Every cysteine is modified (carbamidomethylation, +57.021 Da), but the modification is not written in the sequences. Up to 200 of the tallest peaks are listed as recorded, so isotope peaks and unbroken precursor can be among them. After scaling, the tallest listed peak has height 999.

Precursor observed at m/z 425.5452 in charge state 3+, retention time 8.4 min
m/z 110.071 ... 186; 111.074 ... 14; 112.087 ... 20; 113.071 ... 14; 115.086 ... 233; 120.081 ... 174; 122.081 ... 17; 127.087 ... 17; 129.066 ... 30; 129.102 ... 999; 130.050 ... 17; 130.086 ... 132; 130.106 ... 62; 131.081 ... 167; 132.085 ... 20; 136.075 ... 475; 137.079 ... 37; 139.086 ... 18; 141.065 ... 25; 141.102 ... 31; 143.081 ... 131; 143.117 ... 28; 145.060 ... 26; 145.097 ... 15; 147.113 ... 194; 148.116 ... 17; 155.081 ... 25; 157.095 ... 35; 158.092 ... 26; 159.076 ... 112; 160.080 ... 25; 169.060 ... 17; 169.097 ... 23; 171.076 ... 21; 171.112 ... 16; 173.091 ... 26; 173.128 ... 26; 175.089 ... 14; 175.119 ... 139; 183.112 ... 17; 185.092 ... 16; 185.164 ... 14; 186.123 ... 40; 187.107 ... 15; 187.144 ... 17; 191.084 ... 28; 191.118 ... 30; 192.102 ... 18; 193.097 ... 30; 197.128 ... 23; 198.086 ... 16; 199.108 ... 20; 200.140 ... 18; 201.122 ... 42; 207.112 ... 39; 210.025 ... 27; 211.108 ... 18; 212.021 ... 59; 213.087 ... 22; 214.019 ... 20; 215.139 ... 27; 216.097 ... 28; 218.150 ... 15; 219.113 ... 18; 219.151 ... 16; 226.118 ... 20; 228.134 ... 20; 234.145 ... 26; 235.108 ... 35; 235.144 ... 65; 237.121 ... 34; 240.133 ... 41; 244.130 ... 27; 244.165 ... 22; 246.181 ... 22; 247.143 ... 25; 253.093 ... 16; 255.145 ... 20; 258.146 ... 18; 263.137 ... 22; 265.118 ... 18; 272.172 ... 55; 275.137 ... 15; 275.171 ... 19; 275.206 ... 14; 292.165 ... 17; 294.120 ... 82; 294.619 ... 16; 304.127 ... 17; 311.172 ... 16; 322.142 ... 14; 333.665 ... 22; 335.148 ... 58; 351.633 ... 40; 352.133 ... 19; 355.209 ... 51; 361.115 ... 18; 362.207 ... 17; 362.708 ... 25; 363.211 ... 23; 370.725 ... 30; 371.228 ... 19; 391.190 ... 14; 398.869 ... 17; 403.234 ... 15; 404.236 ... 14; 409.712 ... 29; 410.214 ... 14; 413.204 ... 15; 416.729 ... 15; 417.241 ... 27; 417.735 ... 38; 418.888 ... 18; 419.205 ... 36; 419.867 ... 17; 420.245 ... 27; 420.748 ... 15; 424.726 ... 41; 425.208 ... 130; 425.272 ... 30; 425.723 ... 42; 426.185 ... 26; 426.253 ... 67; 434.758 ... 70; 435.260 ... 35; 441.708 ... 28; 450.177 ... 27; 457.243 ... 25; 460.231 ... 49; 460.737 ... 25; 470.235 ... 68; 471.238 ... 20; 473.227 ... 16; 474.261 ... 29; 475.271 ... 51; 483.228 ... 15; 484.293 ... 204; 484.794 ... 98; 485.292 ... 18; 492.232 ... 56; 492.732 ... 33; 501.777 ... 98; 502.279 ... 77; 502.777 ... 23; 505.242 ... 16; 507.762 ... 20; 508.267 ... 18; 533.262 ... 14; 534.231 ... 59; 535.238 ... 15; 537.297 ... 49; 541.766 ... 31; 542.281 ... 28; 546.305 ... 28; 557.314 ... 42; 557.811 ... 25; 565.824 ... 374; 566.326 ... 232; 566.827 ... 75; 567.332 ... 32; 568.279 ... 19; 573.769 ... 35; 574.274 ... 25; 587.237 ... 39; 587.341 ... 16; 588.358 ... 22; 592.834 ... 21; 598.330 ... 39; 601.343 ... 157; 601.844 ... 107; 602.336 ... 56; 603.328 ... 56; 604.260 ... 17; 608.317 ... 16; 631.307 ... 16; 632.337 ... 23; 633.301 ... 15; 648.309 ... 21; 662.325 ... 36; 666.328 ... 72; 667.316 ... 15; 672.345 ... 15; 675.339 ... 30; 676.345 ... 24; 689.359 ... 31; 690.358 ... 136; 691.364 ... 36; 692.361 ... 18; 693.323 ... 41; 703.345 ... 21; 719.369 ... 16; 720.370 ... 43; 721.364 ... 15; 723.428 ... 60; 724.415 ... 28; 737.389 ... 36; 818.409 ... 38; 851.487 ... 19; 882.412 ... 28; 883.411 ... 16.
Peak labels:
y1	175.119
y2	272.172
y3	419.205
y4	534.231
y5	662.325
y6^2	413.204
y7	882.412
y7^2	441.708
y8^2	492.232
y9^2	573.769
b2	292.165
y1-17	158.092
y2-17	255.145
y3-64	355.209
y4-64	470.235
y5-64	598.330
y7-64	818.409
y7-64^2	409.712
y8-64^2	460.231
y8-18^2	483.228
y9-64^2	541.766
b2-17	275.137
p-17^3	419.867
immonium R-17	112.087
immonium Y	136.075
immonium Y 13C	137.079
y7-64^2 13C	410.214
y8-64^2 13C	460.737
y4-64 13C	471.238
y8^2 13C	492.732
y4 13C	535.238
y9^2 13C	574.274
y7 13C	883.411
Matches:
- KYTGYKDM(ox)PR, 0.90
Calculated monoisotopic mass: 1273.6125 Da | Error: +1.0 ppm | Bonds covered: 9 of 9

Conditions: Recorded for this sample: organism: human gut metagenome; material: feces (ex vivo cultured gut microbiota). enzyme=trypsin. Spectra were acquired by HCD fragmentation; the instrument was Orbitrap Exploris 480.